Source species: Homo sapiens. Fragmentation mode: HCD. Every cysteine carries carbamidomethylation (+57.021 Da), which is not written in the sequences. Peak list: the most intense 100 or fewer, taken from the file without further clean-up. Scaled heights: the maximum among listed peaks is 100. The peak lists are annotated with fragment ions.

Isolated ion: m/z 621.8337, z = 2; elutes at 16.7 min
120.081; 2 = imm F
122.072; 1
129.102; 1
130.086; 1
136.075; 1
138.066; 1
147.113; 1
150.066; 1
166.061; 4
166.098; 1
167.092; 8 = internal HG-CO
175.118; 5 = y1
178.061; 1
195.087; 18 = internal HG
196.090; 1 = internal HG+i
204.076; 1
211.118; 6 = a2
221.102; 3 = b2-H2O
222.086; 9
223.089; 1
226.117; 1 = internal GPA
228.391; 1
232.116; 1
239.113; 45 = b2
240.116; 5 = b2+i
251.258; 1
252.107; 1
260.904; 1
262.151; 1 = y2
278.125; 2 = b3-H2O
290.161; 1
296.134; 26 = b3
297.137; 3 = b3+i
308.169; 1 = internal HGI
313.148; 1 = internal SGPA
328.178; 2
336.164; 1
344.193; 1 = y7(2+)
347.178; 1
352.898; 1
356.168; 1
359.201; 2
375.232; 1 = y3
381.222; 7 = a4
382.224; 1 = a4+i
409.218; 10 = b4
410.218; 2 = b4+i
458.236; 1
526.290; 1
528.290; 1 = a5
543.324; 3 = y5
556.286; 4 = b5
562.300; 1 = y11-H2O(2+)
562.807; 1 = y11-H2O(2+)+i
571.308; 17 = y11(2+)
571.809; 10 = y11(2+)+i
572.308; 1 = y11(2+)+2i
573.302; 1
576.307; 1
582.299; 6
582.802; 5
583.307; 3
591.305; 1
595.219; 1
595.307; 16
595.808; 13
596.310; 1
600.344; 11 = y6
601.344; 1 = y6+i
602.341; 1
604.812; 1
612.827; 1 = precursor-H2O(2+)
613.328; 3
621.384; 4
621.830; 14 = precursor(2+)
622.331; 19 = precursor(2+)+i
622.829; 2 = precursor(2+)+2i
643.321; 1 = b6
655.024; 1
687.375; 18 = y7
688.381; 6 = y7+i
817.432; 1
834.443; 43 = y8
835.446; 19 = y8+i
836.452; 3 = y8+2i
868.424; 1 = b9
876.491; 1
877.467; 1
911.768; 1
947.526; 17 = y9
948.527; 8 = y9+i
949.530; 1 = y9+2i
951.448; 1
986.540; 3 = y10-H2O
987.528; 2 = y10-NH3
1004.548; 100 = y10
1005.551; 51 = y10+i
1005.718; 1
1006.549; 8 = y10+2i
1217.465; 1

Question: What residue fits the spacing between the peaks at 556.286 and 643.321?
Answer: Between the peaks lies a gap of 87.035, matching serine (S), for which the residue mass is 87.032.

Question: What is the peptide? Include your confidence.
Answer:
#1 THGIFSGPAISR 0.99

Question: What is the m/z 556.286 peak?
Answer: The ion b5 gives the peak at m/z 556.286; it corresponds to the first 5 residues (THGIF), charge 1+.